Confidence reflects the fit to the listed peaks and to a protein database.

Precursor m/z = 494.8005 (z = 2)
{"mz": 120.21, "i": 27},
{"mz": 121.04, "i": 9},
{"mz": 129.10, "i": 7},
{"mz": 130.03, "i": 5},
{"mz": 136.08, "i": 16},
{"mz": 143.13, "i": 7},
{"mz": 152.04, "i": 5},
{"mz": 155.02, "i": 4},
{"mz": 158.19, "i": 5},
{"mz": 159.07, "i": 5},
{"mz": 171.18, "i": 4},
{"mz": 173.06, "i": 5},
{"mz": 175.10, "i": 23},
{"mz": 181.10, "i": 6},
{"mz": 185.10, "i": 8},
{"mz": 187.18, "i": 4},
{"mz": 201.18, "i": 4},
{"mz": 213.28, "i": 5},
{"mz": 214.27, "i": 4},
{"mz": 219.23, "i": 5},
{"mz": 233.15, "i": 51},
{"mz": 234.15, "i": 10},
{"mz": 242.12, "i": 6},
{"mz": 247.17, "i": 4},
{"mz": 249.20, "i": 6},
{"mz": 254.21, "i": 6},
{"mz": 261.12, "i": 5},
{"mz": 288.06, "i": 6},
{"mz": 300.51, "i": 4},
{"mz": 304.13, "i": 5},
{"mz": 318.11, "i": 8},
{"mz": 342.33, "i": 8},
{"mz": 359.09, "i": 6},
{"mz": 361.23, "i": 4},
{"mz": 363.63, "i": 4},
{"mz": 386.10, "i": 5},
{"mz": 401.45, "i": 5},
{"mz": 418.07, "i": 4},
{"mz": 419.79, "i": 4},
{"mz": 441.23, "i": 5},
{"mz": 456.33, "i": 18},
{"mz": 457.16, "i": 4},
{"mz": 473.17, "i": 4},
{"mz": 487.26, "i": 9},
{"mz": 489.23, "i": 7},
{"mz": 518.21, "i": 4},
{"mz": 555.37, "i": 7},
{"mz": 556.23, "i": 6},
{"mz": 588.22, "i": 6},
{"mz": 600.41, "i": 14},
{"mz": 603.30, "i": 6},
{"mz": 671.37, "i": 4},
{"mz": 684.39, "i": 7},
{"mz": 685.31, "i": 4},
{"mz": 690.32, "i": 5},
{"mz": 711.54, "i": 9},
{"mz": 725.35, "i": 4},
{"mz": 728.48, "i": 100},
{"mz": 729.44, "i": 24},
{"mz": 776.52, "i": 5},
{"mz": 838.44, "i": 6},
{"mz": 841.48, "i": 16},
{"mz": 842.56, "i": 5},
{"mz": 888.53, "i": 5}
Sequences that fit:
1) FLGALQAIR - high, 99%
Modified residues: none | Chemical formula: C46H77N13O11 | Theoretical neutral mass: 987.5866 Da | Precursor error: -0.1 ppm | Intensity explained: 48% | Bond coverage: 8 of 8 | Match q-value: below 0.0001 | Source protein: Oxalyl-CoA decarboxylase (MSMEG_0157, A0QNT5) | Taxon: Mycolicibacterium smegmatis
Peak identities: 175.10 = y1, 288.06 = y2, 359.09 = y3, 487.26 = y4, 600.41 = y5, 671.37 = y6, 728.48 = y7, 841.48 = y8, 261.12 = b2, 318.11 = b3, 684.39 = b7-17, 233.15 = a2, 685.31 = b7-17 isotope, 729.44 = y7 isotope, 842.56 = y8 isotope

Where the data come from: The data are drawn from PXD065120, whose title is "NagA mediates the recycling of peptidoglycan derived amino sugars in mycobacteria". The sample is from Mycolicibacterium smegmatis. Recorded for this sample: material: whole cells; medium: Middlebrook 7H9; time: mid-exponential phase (OD600 0.8); genotype: nagA deletion mutant. Enzymatic digestion was performed using trypsin. Analysis was carried out on Orbitrap Fusion. Fragments were measured at unit resolution, so match them within 0.5 m/z.